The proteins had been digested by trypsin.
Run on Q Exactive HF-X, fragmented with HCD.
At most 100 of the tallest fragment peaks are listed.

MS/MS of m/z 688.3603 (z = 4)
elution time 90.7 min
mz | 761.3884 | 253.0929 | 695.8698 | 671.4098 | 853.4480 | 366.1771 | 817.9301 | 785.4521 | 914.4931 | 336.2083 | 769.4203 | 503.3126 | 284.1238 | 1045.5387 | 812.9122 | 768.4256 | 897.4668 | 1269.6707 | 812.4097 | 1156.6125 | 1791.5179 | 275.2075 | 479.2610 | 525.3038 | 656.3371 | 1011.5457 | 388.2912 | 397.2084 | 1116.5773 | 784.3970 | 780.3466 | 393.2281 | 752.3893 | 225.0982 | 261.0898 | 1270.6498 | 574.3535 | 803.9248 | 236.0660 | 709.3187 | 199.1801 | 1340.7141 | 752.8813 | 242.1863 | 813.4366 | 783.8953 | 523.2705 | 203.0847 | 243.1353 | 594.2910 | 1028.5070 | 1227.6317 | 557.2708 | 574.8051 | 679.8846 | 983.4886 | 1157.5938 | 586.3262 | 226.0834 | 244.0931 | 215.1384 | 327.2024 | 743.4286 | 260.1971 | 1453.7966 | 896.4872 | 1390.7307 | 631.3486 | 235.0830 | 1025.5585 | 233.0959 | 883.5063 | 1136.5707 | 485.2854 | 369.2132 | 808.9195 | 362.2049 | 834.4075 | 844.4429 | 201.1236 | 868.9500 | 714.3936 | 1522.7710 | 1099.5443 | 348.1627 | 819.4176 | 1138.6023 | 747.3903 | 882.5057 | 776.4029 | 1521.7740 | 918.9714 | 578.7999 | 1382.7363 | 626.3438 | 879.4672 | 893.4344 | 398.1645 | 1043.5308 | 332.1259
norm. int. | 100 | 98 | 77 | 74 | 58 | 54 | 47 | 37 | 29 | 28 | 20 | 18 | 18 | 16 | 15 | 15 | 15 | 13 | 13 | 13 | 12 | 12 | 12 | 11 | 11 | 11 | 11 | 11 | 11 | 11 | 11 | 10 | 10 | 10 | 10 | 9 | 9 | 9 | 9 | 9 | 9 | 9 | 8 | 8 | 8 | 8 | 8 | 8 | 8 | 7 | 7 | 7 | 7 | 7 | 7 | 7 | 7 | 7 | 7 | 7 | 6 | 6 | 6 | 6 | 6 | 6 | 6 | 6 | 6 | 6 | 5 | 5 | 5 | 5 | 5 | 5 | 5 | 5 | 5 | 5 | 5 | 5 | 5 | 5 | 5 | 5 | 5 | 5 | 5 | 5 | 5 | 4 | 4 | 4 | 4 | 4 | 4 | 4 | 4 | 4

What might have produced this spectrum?
#1 DHIIDDALVRLEMIAMENPADLKK | 99%

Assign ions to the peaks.
ion	m/z
int(AM)	203.0847
int(LE-28)	215.1384
a2	225.0982
int(EN-18)	226.0834
int(EM-28)	233.0959
b2-18	235.0830
int(LK)	242.1863
int(LE)	243.1353
int(EN)	244.0931
b2	253.0929
int(EM)	261.0898
y2	275.2075
int(PAD)	284.1238
y6-18(2+)	327.2024
int(AME)	332.1259
y6(2+)	336.2083
b3-18	348.1627
b3	366.1771
y3	388.2912
y7(2+)	393.2281
int(PADL)	397.2084
int(NPAD)	398.1645
b4	479.2610
y4	503.3126
y9(2+)	523.2705
int(PADLK)	525.3038
y5	574.3535
b10(2+)	574.8051
b5	594.2910
b11(2+)	631.3486
y6	671.4098
b12(2+)	695.8698
b6	709.3187
b13-18(2+)	752.3893
b13-17(2+)	752.8813
b13(2+)	761.3884
y7-17	768.4256
b7	780.3466
y7	785.4521
b14-18(2+)	808.9195
b14(2+)	817.9301
b15-18(2+)	844.4429
b15(2+)	853.4480
b8	893.4344
y8-18	896.4872
y8-17	897.4668
y8	914.4931
b16(2+)	918.9714
b17(2+)	983.4886
y9-17	1028.5070
y9	1045.5387
y10-17	1099.5443
y10	1116.5773
b12	1390.7307
b13	1521.7740
b13 iso1	1522.7710

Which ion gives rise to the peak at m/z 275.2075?
It is y2 at m/z 275.2075: the last 2 residues (KK), charge 1+.

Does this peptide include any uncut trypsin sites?
2, on the C-terminal side of R10 and K23.

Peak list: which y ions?
y2, y3, y4, y5, y6, y7, y8, y9 and y10.

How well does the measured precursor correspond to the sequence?
The calculated m/z is 688.3608, so the error is -0.8 ppm.